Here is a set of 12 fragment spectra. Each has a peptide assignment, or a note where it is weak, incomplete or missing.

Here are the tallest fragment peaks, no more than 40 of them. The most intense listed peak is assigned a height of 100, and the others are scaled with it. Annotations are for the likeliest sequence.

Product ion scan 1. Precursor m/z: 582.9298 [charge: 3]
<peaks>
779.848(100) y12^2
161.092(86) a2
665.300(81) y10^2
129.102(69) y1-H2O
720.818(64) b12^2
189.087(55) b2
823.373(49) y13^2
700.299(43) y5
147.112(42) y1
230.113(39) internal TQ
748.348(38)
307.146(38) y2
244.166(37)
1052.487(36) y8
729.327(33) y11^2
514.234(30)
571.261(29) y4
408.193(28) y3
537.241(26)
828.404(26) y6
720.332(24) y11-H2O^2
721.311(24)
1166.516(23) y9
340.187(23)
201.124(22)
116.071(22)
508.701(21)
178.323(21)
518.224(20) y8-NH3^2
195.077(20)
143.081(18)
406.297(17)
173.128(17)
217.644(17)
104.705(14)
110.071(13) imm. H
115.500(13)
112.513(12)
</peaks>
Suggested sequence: TSTQYNSHKEYTC(cam)K
Chance of being right: 0.99
Formula: C73H111N21O27S; Error: -0.2 ppm; Specificity: one end was not made by the enzyme

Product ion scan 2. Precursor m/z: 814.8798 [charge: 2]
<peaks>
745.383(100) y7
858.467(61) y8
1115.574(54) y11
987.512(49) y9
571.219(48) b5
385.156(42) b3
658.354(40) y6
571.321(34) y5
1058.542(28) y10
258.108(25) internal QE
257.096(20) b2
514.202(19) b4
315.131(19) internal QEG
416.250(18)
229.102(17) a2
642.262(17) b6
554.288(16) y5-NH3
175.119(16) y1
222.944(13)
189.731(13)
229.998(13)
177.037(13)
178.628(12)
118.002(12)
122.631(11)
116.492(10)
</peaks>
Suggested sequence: C(pyrocam)LQEGAEISSPAVER
Chance of being right: 0.75

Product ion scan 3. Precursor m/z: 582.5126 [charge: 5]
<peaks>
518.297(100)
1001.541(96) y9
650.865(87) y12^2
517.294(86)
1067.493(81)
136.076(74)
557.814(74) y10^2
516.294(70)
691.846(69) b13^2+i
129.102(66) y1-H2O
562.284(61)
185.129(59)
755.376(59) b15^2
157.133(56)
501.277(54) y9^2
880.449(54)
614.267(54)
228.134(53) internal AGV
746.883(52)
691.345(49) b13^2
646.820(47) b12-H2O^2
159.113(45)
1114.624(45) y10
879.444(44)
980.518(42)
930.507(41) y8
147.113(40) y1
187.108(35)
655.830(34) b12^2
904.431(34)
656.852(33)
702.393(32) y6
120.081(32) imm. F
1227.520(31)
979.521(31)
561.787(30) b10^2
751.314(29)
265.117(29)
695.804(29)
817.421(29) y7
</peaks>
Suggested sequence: KHFN(deam)TGPKPNSTAAGVSVIALDHGFTIK
Chance of being right: 0.45
Next best: KHFNTGPKPN(deam)STAAGVSVIALDHGFTIK (prob. 0.40)
The doubt is over which residue is modified.

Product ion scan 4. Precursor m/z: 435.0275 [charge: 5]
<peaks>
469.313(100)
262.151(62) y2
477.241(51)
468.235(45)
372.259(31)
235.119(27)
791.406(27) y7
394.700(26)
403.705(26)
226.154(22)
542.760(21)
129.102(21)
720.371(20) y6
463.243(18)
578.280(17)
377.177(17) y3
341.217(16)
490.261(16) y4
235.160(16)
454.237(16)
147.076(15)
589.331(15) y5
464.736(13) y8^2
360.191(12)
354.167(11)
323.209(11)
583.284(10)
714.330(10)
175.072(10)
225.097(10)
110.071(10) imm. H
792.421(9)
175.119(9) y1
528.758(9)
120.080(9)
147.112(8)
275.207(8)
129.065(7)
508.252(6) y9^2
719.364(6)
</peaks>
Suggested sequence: KESGHSLKSSLSHAMVIDSR isolated at M+2
Chance of being right: 0.90
Formula: C90H153N29O31S; Source protein: Sorting and assembly machinery component 50 homolog (SAMM50, Q9Y512); Position in protein: 248-267

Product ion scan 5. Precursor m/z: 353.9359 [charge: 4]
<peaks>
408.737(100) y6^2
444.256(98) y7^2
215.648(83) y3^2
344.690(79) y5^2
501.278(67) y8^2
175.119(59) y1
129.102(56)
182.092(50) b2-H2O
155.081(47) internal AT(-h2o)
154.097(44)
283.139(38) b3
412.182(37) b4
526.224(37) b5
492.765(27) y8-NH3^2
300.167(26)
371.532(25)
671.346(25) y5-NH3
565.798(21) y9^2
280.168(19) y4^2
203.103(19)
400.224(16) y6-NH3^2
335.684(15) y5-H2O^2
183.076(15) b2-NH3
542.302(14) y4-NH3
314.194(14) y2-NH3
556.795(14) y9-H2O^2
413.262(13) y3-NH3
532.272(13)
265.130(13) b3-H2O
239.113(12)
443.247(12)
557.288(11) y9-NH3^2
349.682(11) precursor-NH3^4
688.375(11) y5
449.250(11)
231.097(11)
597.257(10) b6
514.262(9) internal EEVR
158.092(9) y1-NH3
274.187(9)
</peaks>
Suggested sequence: QAT(-h2o)ENAKEEVRR
Chance of being right: 0.85
Formula: C57H97N21O21; Error: -1.6 ppm; Source protein: Elongation factor 1-gamma (EEF1G, P26641); Position in protein: 126-137

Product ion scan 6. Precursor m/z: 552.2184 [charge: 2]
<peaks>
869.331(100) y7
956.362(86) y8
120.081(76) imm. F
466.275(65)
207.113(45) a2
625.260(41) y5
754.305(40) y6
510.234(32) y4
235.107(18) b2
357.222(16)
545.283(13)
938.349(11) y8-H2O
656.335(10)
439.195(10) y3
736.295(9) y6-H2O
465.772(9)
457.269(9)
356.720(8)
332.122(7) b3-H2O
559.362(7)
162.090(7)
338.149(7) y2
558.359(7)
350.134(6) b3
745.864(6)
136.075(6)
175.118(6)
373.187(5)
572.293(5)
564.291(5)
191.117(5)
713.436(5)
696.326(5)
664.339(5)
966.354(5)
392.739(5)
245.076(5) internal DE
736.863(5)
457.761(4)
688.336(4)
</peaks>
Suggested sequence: FSDEDATRM(diox)
Chance of being right: 0.90
Formula: C43H66N12O20S; Error: -1.3 ppm

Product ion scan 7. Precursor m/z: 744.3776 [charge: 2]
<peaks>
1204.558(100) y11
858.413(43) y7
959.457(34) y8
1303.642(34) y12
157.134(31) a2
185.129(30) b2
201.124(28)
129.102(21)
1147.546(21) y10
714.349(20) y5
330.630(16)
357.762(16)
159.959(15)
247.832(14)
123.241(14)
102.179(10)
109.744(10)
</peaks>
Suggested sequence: AIVGSTTGSNYYVR
Chance of being right: 0.90
Formula: C65H102N18O22; Error: -0.6 ppm; Source protein: 26S proteasome regulatory subunit 6B (PSMC4, P43686); Position in protein: 101-114; Specificity: one end was not made by the enzyme

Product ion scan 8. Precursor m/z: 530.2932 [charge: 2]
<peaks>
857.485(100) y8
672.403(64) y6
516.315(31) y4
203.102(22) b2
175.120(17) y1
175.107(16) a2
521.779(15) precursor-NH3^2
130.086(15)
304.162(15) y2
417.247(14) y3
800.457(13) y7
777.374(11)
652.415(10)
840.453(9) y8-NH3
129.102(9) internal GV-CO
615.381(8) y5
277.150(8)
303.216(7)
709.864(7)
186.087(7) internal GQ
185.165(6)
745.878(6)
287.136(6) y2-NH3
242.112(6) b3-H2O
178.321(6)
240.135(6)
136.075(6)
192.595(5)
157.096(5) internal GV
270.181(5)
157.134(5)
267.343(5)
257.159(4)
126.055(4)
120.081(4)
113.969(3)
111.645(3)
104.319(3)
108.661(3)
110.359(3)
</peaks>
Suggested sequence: TTGQGVVLER
Chance of being right: 0.99
Formula: C44H78N14O16; Error: -0.2 ppm; Source protein: NADH dehydrogenase [ubiquinone] 1 alpha subcomplex subunit 10, mitochondrial (NDUFA10, O95299); Position in protein: 152-161; Specificity: one end was not made by the enzyme

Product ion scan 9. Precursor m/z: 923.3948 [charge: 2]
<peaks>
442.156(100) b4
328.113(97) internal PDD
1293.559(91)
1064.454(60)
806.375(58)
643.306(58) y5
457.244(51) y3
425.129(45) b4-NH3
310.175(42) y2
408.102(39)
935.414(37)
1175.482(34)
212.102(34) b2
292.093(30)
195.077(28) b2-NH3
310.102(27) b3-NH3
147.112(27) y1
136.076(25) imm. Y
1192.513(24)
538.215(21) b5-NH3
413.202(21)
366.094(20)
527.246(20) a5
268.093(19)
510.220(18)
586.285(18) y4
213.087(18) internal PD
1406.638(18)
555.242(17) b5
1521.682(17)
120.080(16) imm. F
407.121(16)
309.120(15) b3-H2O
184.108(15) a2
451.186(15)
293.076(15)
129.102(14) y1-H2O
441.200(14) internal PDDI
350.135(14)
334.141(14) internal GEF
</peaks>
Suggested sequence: NPDDITQEEC(cam)GEFYK isolated at M+1
Chance of being right: 0.90
Formula: C78H113N19O31S; Source protein: Putative heat shock protein HSP 90-beta 4 (HSP90AB4P, Q58FF6); Position in protein: 265-279

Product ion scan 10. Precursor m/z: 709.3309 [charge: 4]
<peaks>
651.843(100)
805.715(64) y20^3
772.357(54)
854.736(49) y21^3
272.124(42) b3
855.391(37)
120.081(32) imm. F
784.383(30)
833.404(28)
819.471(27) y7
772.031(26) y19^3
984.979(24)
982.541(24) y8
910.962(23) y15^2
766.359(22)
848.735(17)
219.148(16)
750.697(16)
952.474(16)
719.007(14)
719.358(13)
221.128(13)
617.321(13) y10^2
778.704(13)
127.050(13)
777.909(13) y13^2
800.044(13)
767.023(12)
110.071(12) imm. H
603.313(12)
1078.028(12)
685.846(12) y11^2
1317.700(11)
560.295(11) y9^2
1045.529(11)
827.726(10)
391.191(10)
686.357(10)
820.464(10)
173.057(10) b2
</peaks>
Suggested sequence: GDVFTC(cam)SVM(ox)HEALHNHYTQKSISR isolated at M+1
Chance of being right: 0.40

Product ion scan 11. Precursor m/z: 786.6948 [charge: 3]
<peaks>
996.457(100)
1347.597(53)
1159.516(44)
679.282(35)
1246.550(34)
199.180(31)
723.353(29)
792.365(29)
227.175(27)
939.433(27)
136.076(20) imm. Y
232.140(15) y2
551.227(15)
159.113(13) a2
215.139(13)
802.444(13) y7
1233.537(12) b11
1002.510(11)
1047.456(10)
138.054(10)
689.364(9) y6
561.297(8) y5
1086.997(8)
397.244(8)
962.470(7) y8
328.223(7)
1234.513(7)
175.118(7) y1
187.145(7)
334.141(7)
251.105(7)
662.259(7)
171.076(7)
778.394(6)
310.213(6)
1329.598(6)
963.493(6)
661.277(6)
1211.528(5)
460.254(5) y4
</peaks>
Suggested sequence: SVSFRDPEEADYC(cam)IQTLDGR
Chance of being right: 0.90
Formula: C99H152N28O37S; Error: +1.3 ppm; Source protein: 17S U2 SnRNP complex component HTATSF1 (HTATSF1, O43719); Position in protein: 316-335; Specificity: one end was not made by the enzyme

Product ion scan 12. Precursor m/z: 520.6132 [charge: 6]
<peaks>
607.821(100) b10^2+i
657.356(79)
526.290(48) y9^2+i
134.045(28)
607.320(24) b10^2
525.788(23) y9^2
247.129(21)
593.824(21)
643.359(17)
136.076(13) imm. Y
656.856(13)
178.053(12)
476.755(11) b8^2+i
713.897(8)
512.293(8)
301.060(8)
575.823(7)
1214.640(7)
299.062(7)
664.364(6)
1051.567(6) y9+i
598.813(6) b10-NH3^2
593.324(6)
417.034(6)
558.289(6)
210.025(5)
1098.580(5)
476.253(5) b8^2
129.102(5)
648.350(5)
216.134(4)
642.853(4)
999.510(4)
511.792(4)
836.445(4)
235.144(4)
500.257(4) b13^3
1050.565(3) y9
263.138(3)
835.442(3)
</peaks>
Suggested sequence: VRLSWATHYVGDLRAINN(deam)GLLDTYQLK isolated at M+1
Chance of being right: 0.25
Next best: VRLSWATHYVGDLRAIN(deam)NGLLDTYQLK isolated at M+1 (prob. 0.05)

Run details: Sample origin: Homo sapiens. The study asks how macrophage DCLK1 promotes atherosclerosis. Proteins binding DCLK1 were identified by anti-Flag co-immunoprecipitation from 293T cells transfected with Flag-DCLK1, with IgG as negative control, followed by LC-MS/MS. Conditions of this sample: strain: HEK293T; material: cell lysate immunoprecipitate; genotype: Flag-DCLK1 overexpression; extract: co-immunoprecipitation. Peptides were produced with trypsin as the protease. How were the spectra acquired? On Q Exactive Plus, using HCD.